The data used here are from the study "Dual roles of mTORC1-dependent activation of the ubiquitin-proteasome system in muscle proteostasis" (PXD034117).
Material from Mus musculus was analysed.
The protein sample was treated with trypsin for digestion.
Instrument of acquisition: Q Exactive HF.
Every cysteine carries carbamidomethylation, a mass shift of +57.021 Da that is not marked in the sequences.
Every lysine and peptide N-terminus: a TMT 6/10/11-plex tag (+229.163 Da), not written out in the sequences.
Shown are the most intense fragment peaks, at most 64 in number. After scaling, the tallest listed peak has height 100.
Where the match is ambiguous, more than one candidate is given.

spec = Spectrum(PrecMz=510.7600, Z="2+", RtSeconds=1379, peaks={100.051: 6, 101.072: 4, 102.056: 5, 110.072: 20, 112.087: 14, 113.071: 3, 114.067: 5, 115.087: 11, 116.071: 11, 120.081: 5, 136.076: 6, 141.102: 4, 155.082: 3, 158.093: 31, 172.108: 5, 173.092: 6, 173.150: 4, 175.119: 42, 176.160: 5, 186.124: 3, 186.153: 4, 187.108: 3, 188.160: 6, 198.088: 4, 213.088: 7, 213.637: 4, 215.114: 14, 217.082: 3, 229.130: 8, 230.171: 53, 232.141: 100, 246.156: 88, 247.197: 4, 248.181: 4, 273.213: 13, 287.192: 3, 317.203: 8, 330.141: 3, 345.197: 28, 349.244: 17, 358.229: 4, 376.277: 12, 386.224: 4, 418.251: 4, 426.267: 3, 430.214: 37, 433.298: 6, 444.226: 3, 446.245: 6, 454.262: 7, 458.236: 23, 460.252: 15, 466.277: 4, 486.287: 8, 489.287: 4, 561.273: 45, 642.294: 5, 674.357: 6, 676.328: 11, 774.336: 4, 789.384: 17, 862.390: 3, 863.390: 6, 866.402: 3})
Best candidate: DTDLDGR (prob. 90%)
Mods: only the fixed ones; Calculated monoisotopic mass: 1019.5086 Da; Mass error: -3.1 ppm; Share of listed intensity explained: 50%; Precursor neutral mass: 1019.505 Da; Residues the ladder does not order: none
Explained peaks:
* 112.087 = immonium R-NH3
* 158.093 = y1-NH3
* 175.119 = y1
* 215.114 = y2-NH3
* 217.082 = internal TD
* 230.171 = whole tag
* 232.141 = y2
* 317.203 = a1
* 330.141 = y3-NH3
* 345.197 = b1
* 418.251 = a2
* 446.245 = b2
* 460.252 = y4
* 561.273 = b3
* 674.357 = b4
* 676.328 = y6
* 789.384 = b5